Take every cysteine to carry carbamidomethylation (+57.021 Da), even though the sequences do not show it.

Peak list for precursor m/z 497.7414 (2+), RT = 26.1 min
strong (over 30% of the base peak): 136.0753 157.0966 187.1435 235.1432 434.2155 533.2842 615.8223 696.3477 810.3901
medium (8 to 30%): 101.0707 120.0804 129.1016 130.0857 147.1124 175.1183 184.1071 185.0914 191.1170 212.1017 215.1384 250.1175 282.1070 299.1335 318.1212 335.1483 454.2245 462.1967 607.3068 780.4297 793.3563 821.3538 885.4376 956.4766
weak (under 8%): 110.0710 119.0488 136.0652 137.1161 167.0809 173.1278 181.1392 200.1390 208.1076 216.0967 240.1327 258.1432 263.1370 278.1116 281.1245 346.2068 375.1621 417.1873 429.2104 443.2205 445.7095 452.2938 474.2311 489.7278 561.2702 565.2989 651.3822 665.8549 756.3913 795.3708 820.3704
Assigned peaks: y1 175.1183, y2 335.1483, y3 434.2155, y4 533.2842, y5 696.3477, y6 810.3901, y7²⁺ 454.2245, b2 185.0914, b3 299.1335, b4 462.1967, b5 561.2702, b7 820.3704, y2-NH3 318.1212, y3-NH3 417.1873, y6-NH3 793.3563, y7-NH3²⁺ 445.7095, b2-H2O 167.0809, b3-H2O 281.1245, b3-NH3 282.1070, a2 157.0966, internal PN-CO 184.1071, internal PN 212.1017, internal YV-CO 235.1432, internal NY-CO 250.1175, internal YV 263.1370, internal NY 278.1116, internal PNY 375.1621, internal PNYV 474.2311, Y immonium 136.0753
Hits:
* SPNYVVCR - 0.99
Mods: only the fixed ones
Mass error: -2.0 ppm
Intensity explained: 68%
Cleavages seen: 7 of 7
From protein: Carbonic anhydrase-related protein (CA8, P35219)
Residues: 71-78
Species: Homo sapiens

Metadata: The analysed material came from Homo sapiens. Sample conditions: extract: whole proteome; method: triplex SILAC (light/medium/heavy), basic reversed-phase fractionation, Q Exactive; silac mix: light lenalidomide 1 uM, medium lenalidomide 10 uM, heavy DMSO; fraction: 16. Frag. method: HCD.